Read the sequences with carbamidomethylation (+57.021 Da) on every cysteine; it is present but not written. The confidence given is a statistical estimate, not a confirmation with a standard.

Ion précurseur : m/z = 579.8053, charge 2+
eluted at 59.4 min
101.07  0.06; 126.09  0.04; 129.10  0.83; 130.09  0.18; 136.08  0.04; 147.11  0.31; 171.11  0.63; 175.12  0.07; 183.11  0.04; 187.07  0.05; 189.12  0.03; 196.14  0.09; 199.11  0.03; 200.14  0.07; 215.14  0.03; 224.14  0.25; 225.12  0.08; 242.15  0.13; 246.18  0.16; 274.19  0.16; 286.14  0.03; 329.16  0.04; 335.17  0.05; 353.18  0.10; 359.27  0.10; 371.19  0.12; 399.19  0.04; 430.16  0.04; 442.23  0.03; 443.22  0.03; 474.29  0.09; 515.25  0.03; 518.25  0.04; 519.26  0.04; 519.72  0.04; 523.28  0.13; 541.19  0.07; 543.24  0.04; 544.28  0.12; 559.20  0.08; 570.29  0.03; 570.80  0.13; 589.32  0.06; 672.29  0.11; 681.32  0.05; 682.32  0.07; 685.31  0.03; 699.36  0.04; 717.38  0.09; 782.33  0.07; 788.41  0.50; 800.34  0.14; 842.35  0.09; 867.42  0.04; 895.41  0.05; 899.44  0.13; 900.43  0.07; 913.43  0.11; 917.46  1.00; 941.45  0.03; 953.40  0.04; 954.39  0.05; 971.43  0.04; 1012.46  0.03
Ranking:
- (ac)-AKEAQDDLVK [99%]
Calculated mass: 1157.5928 Da; Precursor error: +2.8 ppm; Share of listed intensity explained: 67%; Backbone bonds with an ion: 9 of 9; Protein match: Ezrin (EZR, P15311); Protein positions: 449-458; Observed mass: 1157.596 Da; Order taken from the database: none
Fragment assignments:
mz,ion
917.46,y8
129.10,y1-H2O
788.41,y7
147.11,y1
224.14,b2-H2O
130.09,y1-NH3
246.18,y2
800.34,b7
899.44,y8-H2O
523.28,y9²⁺
242.15,b2
570.80,p-H2O²⁺
371.19,b3
913.43,b8
359.27,y3
353.18,b3-H2O
474.29,y4
717.38,y6
225.12,b2-NH3
782.33,b7-H2O
900.43,y8-NH3
101.07,imm(Q)
589.32,y5
895.41,b8-H2O
699.36,y6-H2O
430.16,int(AQDD)
570.29,b5
442.23,b4
685.31,b6

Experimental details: The sample material stems from Homo sapiens. Protease for the digest: trypsin. MS2 fragmentation method: HCD.